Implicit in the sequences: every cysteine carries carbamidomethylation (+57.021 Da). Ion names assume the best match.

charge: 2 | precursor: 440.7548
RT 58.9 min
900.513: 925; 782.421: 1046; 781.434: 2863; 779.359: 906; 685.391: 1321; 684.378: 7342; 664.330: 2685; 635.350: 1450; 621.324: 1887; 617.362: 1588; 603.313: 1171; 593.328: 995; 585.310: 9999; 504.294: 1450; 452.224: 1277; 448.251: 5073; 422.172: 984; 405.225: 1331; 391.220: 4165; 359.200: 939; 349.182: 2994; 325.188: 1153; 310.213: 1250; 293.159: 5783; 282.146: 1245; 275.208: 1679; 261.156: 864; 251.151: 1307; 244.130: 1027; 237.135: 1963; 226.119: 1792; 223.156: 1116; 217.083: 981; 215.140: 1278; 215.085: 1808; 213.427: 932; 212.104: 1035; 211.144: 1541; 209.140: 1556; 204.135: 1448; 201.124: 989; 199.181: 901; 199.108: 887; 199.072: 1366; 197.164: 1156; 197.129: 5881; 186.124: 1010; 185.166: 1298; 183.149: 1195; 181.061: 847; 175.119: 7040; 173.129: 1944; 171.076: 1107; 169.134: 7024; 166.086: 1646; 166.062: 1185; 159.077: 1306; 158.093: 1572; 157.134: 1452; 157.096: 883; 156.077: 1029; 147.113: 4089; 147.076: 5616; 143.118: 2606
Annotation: y1-NH3 158.093; a2 169.134; y1 175.119; b2 197.129; internal VH-CO 209.140; internal VH 237.135; y5^2+ 293.159; y3 349.182; y7^2+ 391.220; y4 448.251; y5 585.310; y6 684.378; y7 781.434
First choice: VPVHVSSR
Confidence: confident, 99%
Other possibilities: none in contention
Molecular formula: C38H65N13O11
Monoisotopic mass: 879.4926 Da
Error: +2.7 ppm
Share of listed intensity explained: 46%
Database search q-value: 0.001
Specificity: one end was not made by the enzyme
Order not shown by the fragments: none

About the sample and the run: This one is from Rattus norvegicus. Recorded for this sample: strain: Sprague-Dawley; material: liver; treatment: disulfiram; dose: 100 mg/kg body weight; medium: standard diet; time: 12 weeks. Proteins were cut into peptides with trypsin. The spectra come from Q Exactive, and fragmentation was by HCD.